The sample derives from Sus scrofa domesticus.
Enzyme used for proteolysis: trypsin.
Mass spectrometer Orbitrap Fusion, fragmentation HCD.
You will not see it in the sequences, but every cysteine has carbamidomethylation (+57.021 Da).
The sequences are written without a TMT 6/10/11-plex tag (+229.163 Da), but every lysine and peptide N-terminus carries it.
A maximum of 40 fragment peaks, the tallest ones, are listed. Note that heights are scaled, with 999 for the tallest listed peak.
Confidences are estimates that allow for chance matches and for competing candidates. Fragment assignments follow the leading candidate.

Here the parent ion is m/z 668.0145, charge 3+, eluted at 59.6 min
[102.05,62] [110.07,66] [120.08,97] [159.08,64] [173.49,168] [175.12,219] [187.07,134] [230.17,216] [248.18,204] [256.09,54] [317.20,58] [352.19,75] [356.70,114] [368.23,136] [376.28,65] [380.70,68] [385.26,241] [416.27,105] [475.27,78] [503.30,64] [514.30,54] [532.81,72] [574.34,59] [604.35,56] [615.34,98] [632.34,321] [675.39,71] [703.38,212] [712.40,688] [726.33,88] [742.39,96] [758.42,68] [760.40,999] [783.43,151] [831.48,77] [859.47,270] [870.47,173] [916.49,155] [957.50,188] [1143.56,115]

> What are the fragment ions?
102.05 is E immonium, 159.08 is int(SA), 175.12 is y1, 187.07 is int(GE), 230.17 is whole tag, 317.20 is b1, 356.70 is y6^2, 368.23 is y3-NH3, 385.26 is y3, 416.27 is b2, 503.30 is b3, 514.30 is y4, 604.35 is a4, 615.34 is y5, 632.34 is b4, 675.39 is a5, 703.38 is b5, 712.40 is y6, 742.39 is b6-H2O, 760.40 is b6, 783.43 is y7, 831.48 is a7, 859.47 is b7, 870.47 is y8, 916.49 is b8, 957.50 is y9, 1143.56 is y11

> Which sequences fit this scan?
SVSEAGVGESSAPTEPIR - very high

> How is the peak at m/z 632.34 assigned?
Identity of m/z 632.34: b4 - the first 4 residues (SVSE), charge 1+.

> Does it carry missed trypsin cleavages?
Zero missed sites.